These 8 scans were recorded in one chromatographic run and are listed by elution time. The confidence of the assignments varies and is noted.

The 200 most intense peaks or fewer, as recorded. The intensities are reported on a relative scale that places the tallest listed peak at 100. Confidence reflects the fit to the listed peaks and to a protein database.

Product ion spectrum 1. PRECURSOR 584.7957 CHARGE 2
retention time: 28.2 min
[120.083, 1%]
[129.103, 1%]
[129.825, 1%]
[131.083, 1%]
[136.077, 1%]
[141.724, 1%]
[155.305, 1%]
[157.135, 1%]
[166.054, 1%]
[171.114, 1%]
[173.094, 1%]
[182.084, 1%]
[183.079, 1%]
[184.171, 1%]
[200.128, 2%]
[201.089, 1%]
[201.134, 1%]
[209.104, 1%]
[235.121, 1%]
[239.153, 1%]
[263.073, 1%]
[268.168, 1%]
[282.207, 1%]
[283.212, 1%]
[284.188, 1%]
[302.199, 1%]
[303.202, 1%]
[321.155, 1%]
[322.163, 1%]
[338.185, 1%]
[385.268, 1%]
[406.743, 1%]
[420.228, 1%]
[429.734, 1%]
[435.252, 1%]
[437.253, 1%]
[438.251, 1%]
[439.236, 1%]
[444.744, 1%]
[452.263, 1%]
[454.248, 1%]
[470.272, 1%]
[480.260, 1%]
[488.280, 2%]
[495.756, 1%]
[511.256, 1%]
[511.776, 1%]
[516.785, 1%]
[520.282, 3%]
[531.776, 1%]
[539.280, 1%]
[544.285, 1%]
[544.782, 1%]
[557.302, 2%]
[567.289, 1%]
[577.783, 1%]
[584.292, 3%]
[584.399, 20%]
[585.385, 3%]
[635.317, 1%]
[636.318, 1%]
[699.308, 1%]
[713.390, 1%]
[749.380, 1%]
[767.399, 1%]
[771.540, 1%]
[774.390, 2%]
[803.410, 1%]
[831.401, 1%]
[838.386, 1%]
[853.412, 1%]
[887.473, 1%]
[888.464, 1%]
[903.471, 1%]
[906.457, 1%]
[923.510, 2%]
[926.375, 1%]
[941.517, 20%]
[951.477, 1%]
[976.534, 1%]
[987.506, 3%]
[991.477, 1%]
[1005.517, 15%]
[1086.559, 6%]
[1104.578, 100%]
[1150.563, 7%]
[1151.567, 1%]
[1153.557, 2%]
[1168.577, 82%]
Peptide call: EAIRDM[Oxidation]VRY, weak, 60%
Annotation: 136.077: immonium Y; 173.094: a2; 182.084: y1; 183.079: b2-H2O; 201.089: b2; 321.155: y2-NH3; 338.185: y2; 420.228: y3-NH3; 437.253: y3; 452.263: b4-H2O; 470.272: b4; 511.256: y8-H2O²⁺; 567.289: b5-H2O; 635.317: y5-CH4SO; 636.318: y5-CH4SO+i; 699.308: y5; 767.399: b7-CH4SO; 803.410: a7; 831.401: b7; 838.386: y6-NH3; 923.510: b8-CH4SO; 951.477: y7-NH3; 987.506: b8; 1168.577: precursor

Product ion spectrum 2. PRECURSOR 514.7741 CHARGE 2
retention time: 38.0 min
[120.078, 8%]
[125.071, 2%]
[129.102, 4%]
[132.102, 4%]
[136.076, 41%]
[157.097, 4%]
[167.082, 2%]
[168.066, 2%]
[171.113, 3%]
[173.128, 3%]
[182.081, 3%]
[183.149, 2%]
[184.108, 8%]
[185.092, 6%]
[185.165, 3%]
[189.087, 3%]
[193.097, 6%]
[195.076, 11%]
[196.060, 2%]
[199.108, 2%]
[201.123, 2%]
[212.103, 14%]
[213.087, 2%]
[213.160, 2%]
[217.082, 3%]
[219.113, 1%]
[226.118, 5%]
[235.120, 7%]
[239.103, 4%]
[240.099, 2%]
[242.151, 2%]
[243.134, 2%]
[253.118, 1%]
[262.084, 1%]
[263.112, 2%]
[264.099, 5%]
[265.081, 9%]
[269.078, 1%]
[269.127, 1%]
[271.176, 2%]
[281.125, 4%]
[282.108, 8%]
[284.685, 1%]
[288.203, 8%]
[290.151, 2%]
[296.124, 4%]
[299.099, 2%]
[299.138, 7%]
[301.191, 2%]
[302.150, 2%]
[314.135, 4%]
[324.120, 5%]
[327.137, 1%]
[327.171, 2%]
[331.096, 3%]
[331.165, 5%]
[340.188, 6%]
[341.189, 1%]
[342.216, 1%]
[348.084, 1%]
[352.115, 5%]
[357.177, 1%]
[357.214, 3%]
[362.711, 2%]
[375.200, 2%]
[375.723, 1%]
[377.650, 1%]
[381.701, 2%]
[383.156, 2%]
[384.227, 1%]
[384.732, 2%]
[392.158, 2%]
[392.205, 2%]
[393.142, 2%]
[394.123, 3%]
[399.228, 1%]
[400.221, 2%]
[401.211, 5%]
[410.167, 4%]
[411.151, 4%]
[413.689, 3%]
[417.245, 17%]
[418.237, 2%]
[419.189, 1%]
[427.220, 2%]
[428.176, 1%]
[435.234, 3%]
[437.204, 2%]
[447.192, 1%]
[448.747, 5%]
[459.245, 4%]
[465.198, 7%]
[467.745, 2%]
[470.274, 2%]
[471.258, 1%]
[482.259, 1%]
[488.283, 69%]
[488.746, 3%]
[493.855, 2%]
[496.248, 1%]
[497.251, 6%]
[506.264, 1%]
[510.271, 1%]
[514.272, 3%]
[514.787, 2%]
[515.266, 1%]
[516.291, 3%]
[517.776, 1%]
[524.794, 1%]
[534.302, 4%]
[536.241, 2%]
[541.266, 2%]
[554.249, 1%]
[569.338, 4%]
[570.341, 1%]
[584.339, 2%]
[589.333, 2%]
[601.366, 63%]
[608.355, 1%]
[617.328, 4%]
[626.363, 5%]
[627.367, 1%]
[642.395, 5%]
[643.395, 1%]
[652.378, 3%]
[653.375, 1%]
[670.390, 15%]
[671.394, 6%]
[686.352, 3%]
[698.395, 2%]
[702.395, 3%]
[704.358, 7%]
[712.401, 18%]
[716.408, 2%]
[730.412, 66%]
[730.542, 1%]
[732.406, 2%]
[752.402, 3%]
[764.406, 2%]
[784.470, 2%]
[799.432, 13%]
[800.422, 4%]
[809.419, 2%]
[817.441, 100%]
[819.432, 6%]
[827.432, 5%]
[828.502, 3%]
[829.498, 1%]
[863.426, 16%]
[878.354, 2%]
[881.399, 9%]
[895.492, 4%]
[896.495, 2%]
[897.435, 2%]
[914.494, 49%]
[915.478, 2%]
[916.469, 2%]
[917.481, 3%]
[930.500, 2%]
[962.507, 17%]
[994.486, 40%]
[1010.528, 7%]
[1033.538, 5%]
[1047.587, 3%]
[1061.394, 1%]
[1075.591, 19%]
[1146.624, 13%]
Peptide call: NPSELPKML, strong, 90%
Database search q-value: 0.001
Species: Homo sapiens
Residues whose order the peaks leave open: P6-M8
Annotation: 132.102: y1; 157.097: internal-PS-CO; 167.082: internal-PS-H2O; 184.108: a2; 185.092: internal-PS; 189.087: internal-SE-CO; 195.076: b2-NH3; 212.103: b2; 217.082: internal-SE; 243.134: internal-EL; 281.125: b3-H2O; 282.108: b3-NH3; 296.124: internal-PSE-H2O; 299.138: b3; 301.191: y5²⁺; 314.135: internal-PSE; 375.200: b7-NH3²⁺; 400.221: y7-H2O²⁺; 410.167: b4-H2O; 411.151: b4-NH3; 428.176: b4; 448.747: y8-H2O²⁺; 470.274: y4-H2O; 471.258: y4-NH3; 488.283: y4; 506.264: precursor-NH3²⁺; 541.266: b5; 584.339: y5-NH3; 601.366: y5; 712.401: y6-H2O; 730.412: y6; 799.432: y7-H2O; 800.422: y7-NH3; 817.441: y7; 897.435: b8; 914.494: y8

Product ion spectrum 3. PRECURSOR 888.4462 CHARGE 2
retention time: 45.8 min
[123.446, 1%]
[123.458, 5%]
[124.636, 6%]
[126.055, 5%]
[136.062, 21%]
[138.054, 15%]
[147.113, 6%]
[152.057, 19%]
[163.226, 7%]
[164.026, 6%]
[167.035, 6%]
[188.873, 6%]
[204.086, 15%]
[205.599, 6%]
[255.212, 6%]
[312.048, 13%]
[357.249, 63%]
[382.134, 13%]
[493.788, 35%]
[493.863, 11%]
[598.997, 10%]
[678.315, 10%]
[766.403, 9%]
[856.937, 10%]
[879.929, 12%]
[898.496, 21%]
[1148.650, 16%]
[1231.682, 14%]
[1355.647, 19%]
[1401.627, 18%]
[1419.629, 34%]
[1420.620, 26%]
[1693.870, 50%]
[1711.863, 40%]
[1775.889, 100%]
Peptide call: EDHVM[Oxidation]HLLQNADPLK, strong, 90%
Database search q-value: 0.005
Species: Homo sapiens
Residues whose order the peaks leave open: E1-D2, V4-M5, H6-L7, L8-D12, P13-L14
Annotation: 147.113: y1; 357.249: y3; 382.134: b3; 766.403: y13²⁺; 879.929: precursor-NH3²⁺; 898.496: y8; 1148.650: y10; 1231.682: y11-CH4SO; 1401.627: b12-H2O; 1419.629: b12

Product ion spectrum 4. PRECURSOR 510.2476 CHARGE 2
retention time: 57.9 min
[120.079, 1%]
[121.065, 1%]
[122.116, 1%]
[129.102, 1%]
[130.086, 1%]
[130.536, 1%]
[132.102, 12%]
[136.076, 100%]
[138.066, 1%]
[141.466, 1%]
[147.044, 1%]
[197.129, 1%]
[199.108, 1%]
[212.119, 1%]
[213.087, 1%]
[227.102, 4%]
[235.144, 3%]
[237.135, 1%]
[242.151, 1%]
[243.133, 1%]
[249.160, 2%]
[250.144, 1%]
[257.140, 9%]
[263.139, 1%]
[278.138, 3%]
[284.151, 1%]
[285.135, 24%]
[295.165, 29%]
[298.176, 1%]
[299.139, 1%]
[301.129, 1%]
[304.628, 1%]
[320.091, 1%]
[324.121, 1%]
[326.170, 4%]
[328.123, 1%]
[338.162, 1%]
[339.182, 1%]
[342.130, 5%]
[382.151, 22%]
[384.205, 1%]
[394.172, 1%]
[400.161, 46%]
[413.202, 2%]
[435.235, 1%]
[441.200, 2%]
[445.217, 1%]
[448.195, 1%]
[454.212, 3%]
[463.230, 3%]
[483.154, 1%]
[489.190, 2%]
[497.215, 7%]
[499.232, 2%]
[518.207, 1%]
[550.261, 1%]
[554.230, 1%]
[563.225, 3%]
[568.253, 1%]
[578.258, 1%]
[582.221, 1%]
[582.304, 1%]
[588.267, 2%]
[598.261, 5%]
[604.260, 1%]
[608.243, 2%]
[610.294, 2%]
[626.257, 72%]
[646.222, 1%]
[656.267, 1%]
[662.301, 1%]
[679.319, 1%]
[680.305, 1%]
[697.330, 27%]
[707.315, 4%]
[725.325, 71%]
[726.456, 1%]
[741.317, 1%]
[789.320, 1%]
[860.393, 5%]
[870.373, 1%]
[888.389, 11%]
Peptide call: HFDPEVYL, very strong, 99%
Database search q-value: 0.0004
Species: Homo sapiens
Residues whose order the peaks leave open: H1-F2
Annotation: 120.079: immonium F; 132.102: y1; 136.076: immonium Y; 199.108: internal-PE-CO; 213.087: internal-DP; 227.102: internal-PE; 235.144: internal-VY-CO; 257.140: a2; 263.139: internal-VY; 285.135: b2; 295.165: y2; 304.628: b5-H2O²⁺; 324.121: internal-DPE-H2O; 326.170: internal-PEV; 342.130: internal-DPE; 382.151: b3-H2O; 400.161: b3; 441.200: internal-DPEV; 497.215: b4; 598.261: a5; 608.243: b5-H2O; 626.257: b5; 697.330: a6; 707.315: b6-H2O; 725.325: b6; 860.393: a7; 870.373: b7-H2O; 888.389: b7

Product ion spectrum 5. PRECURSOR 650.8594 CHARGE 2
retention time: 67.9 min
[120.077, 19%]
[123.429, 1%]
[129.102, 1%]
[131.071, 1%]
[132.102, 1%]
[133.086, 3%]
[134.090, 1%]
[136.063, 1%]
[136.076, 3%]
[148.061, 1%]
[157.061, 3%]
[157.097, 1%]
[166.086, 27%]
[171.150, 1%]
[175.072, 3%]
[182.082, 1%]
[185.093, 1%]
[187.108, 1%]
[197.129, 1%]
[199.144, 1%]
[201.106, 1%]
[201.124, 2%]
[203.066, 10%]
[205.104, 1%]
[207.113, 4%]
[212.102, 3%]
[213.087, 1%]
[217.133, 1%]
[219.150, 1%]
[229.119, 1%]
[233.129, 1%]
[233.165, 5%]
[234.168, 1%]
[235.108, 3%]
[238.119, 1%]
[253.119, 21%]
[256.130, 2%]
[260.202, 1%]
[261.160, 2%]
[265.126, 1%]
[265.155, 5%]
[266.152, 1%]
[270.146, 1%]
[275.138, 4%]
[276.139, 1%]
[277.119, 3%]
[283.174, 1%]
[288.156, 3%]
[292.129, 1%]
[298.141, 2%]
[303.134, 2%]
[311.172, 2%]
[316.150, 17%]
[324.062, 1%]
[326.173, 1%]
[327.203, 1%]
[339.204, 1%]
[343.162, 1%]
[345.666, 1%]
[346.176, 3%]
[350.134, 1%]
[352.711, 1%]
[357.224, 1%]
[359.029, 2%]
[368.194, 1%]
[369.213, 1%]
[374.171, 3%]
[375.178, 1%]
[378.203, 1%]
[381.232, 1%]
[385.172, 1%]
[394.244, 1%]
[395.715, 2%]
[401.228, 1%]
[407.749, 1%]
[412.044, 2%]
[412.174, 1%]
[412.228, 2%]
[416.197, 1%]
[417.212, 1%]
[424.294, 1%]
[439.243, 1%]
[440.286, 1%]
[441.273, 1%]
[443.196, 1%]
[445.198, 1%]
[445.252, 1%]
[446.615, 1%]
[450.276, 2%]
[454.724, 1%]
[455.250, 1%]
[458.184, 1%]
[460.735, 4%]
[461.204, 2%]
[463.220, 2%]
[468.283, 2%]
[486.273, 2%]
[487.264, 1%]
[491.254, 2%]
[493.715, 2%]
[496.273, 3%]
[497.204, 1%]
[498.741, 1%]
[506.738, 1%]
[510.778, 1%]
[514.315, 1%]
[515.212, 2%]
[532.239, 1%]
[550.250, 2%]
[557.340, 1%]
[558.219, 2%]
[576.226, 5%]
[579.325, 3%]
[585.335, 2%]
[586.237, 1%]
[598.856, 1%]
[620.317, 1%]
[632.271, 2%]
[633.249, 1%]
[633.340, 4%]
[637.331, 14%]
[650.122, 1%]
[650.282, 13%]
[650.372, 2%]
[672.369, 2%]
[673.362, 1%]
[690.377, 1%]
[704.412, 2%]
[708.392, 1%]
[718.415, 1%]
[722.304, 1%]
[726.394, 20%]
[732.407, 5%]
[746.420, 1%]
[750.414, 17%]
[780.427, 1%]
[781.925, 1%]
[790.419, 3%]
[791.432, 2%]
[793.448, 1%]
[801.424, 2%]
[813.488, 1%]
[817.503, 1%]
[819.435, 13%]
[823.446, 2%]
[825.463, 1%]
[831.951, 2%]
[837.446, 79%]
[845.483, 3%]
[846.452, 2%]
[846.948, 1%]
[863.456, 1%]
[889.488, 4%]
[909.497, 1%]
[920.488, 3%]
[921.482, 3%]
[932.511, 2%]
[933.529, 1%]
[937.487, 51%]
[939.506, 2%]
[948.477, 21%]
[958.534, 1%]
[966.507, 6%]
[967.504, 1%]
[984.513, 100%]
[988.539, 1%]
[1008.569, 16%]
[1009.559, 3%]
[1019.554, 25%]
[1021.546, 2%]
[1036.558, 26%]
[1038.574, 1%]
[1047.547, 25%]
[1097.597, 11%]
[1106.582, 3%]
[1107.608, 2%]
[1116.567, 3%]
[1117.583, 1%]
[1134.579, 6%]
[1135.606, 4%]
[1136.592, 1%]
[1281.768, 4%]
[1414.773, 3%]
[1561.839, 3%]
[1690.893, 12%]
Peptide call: FPRLPDPNVVF, very strong, 99%
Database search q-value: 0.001
Species: Homo sapiens
Residues whose order the peaks leave open: F1-R3, P5-D6
Annotation: 166.086: y1; 217.133: a2; 265.155: y2; 401.228: b3; 412.228: b7²⁺; 460.735: b8-NH3²⁺; 514.315: b4; 726.394: b6; 823.446: b7; 909.497: a8; 937.487: b8; 1008.569: a9; 1036.558: b9; 1038.574: y9-H2O

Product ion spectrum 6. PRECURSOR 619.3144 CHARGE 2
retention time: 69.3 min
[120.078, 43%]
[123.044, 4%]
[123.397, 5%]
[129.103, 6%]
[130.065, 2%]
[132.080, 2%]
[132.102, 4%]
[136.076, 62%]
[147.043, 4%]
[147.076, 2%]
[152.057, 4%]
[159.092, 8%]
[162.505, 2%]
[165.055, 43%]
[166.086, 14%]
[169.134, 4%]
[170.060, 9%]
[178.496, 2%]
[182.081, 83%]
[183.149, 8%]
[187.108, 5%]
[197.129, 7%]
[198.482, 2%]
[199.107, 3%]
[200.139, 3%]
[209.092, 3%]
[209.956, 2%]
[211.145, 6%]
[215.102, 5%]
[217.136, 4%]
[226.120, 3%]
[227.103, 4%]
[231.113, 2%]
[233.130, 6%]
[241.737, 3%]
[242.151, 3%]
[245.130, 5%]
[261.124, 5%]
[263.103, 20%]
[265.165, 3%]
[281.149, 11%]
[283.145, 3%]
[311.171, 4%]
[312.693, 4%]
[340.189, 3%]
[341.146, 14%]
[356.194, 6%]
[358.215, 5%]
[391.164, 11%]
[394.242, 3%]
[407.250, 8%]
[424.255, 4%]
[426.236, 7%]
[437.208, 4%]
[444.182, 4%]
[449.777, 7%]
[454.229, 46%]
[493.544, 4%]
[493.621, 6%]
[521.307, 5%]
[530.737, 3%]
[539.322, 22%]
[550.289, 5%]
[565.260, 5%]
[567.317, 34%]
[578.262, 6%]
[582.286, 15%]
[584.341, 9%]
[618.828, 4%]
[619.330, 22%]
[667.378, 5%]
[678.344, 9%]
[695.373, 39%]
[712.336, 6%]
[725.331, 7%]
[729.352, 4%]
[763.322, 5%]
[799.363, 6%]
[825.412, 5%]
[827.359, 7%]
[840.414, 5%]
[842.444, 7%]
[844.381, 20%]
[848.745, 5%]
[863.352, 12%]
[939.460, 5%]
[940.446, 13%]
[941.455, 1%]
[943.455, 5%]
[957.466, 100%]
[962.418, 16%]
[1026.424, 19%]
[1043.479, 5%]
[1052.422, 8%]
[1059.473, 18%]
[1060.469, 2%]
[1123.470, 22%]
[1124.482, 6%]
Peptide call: LPENIQFDVY, very strong, 99%
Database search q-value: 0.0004
Species: Homo sapiens
Residues whose order the peaks leave open: L1-P2
Annotation: 120.078: immonium F; 136.076: immonium Y; 182.081: y1; 183.149: a2; 187.108: internal-DV-CO; 199.107: internal-PE-CO; 209.092: internal-PE-H2O; 211.145: b2; 215.102: internal-DV; 227.103: internal-PE; 242.151: internal-IQ; 263.103: internal-FD; 281.149: y2; 340.189: b3; 341.146: internal-PEN; 356.194: internal-NIQ; 391.164: internal-QFD; 426.236: a4; 437.208: b4-NH3; 454.229: b4; 539.322: a5; 550.289: b5-NH3; 567.317: b5; 582.286: internal-PENIQ; 667.378: a6; 678.344: b6-NH3; 695.373: b6; 729.352: internal-PENIQF; 825.412: b7-NH3; 842.444: b7; 939.460: b8-H2O; 940.446: b8-NH3; 941.455: b8-NH3+i; 957.466: b8

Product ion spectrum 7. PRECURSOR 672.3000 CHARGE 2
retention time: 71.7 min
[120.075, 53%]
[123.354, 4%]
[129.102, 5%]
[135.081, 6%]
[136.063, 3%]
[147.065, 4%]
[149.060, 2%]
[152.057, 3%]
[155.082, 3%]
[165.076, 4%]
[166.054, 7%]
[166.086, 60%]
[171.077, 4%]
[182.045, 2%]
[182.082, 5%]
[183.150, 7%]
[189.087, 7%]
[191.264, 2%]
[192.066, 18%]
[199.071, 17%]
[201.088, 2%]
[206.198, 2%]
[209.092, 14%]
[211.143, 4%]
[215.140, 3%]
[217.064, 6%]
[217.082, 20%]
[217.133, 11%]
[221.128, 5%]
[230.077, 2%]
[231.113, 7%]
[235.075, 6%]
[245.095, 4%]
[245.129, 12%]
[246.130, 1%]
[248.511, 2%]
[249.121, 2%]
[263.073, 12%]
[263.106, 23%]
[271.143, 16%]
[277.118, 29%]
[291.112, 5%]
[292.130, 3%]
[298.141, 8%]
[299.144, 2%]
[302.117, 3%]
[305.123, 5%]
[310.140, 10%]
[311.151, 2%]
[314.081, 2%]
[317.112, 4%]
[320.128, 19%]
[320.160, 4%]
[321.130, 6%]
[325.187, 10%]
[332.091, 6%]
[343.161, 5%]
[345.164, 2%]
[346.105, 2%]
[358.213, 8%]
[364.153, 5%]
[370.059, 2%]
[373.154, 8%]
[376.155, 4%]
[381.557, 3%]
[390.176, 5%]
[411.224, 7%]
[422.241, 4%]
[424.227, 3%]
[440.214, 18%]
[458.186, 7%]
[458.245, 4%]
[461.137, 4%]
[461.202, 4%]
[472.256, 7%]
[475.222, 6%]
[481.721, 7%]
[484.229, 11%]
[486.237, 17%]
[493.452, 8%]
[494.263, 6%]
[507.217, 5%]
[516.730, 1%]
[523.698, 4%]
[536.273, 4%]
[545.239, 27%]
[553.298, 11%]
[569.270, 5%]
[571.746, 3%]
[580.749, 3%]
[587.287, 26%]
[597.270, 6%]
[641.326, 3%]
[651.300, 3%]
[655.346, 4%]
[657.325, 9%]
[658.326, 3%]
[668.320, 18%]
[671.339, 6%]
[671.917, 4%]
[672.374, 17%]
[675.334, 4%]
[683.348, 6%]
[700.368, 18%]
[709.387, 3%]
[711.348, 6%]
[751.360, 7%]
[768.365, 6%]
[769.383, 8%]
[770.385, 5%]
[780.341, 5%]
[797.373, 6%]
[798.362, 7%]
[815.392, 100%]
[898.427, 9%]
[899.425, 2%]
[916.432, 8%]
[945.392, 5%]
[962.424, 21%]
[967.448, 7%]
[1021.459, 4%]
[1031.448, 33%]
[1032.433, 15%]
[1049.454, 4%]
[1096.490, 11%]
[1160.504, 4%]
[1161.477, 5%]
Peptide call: FPINDLDM[Oxidation]SEF, strong, 95%
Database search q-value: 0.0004
Species: Homo sapiens
Residues whose order the peaks leave open: F1-P2
Annotation: 166.086: y1; 217.133: a2; 245.129: b2; 246.130: b2+i; 277.118: y2-H2O; 325.187: internal-PIN; 343.161: internal-IND; 358.213: b3; 364.153: y3-H2O; 376.155: internal-LDM[Oxidation]; 440.214: internal-PIND; 458.186: internal-NDLD; 472.256: b4; 553.298: internal-PINDL; 569.270: b5-H2O; 587.287: b5; 672.374: a6; 683.348: b6-NH3; 700.368: b6; 797.373: b7-H2O; 798.362: b7-NH3; 815.392: b7; 898.427: b8-CH4SO; 899.425: b8-CH4SO+i; 945.392: b8-NH3; 962.424: b8; 1031.448: b9-H2O; 1032.433: b9-NH3; 1049.454: b9; 1160.504: b10-H2O; 1161.477: b10-NH3

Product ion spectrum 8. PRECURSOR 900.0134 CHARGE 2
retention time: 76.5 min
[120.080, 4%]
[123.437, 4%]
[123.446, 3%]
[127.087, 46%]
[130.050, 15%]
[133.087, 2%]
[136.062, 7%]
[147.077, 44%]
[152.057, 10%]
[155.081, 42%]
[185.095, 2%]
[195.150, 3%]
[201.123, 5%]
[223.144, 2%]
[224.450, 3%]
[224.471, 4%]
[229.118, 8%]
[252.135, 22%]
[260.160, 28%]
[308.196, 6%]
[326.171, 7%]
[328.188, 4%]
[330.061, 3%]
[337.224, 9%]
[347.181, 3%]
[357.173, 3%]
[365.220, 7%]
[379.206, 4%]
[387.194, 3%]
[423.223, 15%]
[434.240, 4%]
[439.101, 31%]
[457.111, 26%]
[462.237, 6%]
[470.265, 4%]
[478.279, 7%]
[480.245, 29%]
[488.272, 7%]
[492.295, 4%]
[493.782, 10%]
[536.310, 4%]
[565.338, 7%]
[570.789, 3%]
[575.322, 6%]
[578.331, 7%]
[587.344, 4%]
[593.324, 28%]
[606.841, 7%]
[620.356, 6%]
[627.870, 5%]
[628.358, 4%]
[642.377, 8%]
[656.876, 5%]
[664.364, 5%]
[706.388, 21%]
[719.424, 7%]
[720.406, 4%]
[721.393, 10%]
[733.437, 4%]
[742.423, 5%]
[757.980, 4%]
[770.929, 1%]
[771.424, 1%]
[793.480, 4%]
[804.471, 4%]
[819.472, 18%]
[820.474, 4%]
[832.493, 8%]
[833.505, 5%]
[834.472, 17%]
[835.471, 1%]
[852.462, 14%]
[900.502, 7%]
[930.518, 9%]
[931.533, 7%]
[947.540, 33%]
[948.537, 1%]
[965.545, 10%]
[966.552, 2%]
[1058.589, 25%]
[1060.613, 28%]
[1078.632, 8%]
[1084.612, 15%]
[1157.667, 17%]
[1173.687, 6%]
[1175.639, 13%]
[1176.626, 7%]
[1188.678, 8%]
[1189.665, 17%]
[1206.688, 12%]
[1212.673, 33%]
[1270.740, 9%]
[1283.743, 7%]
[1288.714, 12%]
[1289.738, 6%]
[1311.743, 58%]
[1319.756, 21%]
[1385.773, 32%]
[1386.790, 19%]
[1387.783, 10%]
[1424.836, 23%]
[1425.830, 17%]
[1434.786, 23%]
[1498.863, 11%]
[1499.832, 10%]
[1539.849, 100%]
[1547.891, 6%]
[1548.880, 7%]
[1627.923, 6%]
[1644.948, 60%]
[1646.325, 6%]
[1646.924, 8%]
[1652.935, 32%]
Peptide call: GPPLDIQILHQVLDLQ, very strong, 99%
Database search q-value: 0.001
Species: Homo sapiens
Residues whose order the peaks leave open: G1-P2
Annotation: 127.087: a2; 130.050: y1-NH3; 147.077: y1; 155.081: b2; 201.123: internal-LD-CO; 229.118: internal-LD; 252.135: b3; 260.160: y2; 308.196: internal-PPL; 326.171: internal-PLD; 328.188: internal-VLD; 337.224: a4; 357.173: y3-H2O; 365.220: b4; 379.206: internal-LHQ; 423.223: internal-PPLD; 462.237: b5-H2O; 470.265: y4-H2O; 478.279: internal-LHQV; 480.245: b5; 488.272: y4; 492.295: internal-QILH; 536.310: internal-PPLDI; 565.338: a6; 575.322: b6-H2O; 587.344: y5; 593.324: b6; 606.841: b11²⁺; 664.364: internal-PPLDIQ; 721.393: b7; 834.472: b8; 835.471: b8+i; 852.462: y7; 930.518: b9-NH3; 947.540: b9; 948.537: b9+i; 965.545: y8; 966.552: y8+i; 1060.613: y9-H2O; 1078.632: y9; 1084.612: b10; 1188.678: y10-H2O; 1189.665: y10-NH3; 1206.688: y10; 1212.673: b11; 1283.743: a12; 1311.743: b12; 1319.756: y11; 1424.836: b13; 1425.830: b13+i; 1434.786: y12; 1539.849: b14; 1547.891: y13; 1627.923: y14-NH3; 1644.948: y14; 1652.935: b15

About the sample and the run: Sampled organism(s): Homo sapiens. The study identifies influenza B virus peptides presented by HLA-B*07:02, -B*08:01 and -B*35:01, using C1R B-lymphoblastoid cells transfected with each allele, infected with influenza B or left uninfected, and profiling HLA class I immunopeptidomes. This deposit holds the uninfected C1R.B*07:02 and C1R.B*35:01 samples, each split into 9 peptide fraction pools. Conditions of this sample: strain: C1R.B*35:01; material: B-lymphoblastoid cells; genotype: transfected with HLA-B*35:01; treatment: uninfected; extract: HLA class I peptides immunopurified with W6/32 antibody; fraction: pool 6. Digestion protocol: none (no protease). Instrument | Q Exactive.